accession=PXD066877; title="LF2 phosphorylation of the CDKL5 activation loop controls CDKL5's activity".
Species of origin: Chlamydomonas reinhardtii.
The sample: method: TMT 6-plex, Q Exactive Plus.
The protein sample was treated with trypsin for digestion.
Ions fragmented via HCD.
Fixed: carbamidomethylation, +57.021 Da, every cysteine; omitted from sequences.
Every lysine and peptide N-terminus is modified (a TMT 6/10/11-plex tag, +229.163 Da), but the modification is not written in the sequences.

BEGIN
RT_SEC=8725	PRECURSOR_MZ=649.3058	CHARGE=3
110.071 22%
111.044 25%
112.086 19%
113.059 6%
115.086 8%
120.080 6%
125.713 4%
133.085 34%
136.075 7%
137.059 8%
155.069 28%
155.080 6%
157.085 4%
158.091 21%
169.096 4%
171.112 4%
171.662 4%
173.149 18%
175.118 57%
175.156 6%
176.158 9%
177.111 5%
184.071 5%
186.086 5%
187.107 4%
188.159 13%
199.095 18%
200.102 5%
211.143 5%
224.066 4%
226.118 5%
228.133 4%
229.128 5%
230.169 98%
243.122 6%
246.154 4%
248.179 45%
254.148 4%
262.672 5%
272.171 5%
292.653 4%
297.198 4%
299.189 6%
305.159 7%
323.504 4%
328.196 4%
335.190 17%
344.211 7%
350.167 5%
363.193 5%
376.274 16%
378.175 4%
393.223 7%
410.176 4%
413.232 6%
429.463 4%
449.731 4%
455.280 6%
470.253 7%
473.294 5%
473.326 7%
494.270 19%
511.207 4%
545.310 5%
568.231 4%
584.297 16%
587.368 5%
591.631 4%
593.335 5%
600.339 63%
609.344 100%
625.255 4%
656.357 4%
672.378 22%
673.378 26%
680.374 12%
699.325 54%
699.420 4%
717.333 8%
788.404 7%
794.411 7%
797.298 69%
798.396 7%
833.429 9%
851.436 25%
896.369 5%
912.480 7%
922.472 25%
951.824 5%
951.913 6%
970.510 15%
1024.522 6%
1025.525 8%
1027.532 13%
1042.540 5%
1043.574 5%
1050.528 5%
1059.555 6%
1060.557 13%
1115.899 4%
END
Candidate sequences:
  NS[Phospho]GGGDVQAGNSVTAFR | near certain, 99%
Theoretical neutral mass: 1944.8894 Da
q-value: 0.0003
Measured neutral mass: 1944.896 Da
Residues whose order the peaks leave open: G5-D6, A15-F16
Ion assignments: 175.118 = y1, 393.223 = y3, 494.270 = y4, 593.335 = y5, 680.374 = y6, 794.411 = y7, 851.436 = y8, 922.472 = y9, 1050.528 = y10, 344.211 = b1, 511.207 = b2, 568.231 = b3, 625.255 = b4, 797.298 = b6, 896.369 = b7, 158.091 = y1-NH3, 305.159 = y2-NH3, 833.429 = y8-H2O, 413.232 = b2-H3PO4, 470.253 = b3-H3PO4, 584.297 = b5-H3PO4, 699.325 = b6-H3PO4, 798.396 = b7-H3PO4, 112.086 = immonium R-NH3, 120.080 = immonium F, 230.169 = whole tag